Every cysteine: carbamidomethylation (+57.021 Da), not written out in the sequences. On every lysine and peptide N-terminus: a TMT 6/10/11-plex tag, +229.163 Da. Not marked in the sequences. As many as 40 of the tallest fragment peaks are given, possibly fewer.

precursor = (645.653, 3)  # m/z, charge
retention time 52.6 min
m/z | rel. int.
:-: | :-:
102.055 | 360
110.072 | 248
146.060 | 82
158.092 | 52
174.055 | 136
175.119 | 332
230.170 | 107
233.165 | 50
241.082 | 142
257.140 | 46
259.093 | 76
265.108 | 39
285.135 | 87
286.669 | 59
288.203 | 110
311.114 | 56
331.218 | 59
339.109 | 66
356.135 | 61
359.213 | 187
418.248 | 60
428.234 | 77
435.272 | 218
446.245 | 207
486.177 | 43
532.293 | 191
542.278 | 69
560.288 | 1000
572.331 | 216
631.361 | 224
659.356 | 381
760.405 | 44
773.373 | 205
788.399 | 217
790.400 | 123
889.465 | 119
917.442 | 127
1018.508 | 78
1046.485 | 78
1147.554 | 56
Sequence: ESNVEEEVW[Dioxidation]HFLR (90%)
Mods: dioxidation on W9
Formula: C83[13C]4H128N21[15N]O28
Matched intensity: 92%
Cleavages seen: 12 of 12
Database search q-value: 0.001
Protein: Inorganic pyrophosphatase 2, mitochondrial (Ppa2, Q91VM9)
Protein's organism: Mus musculus
Residues the ladder does not order: none
Fragment annotation: 175.119 y(1); 288.203 y(2); 435.272 y(3); 572.331 y(4); 286.669 y(4)++; 790.400 y(5); 889.465 y(6); 1018.508 y(7); 1147.554 y(8); 359.213 b(1); 446.245 b(2); 560.288 b(3); 659.356 b(4); 788.399 b(5); 917.442 b(6); 1046.485 b(7); 158.092 y(1)-NH3; 773.373 y(5)-NH3; 428.234 b(2)-H2O; 542.278 b(3)-H2O; 331.218 a(1); 418.248 a(2); 532.293 a(3); 631.361 a(4); 760.405 a(5); 241.082 internal EE-H2O; 257.140 internal HF-CO; 259.093 internal EE; 285.135 internal HF; 356.135 internal W[Dioxidation]H; 102.055 immonium E; 110.072 immonium H; 230.170 cleaved tag

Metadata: Source organism: Mus musculus. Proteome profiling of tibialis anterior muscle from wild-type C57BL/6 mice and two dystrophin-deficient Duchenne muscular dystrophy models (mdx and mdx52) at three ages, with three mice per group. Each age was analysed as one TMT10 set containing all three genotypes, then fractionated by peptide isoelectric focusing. The sample: strain: C57BL/6 background; material: tibialis anterior muscle; health: mixed: healthy and Duchenne muscular dystrophy models; multiplexed genotypes: wild type, mdx, mdx52 (3 mice each); fraction: IEF fraction 47. Digest: trypsin. Precursors were fragmented using HCD; instrument: Q Exactive.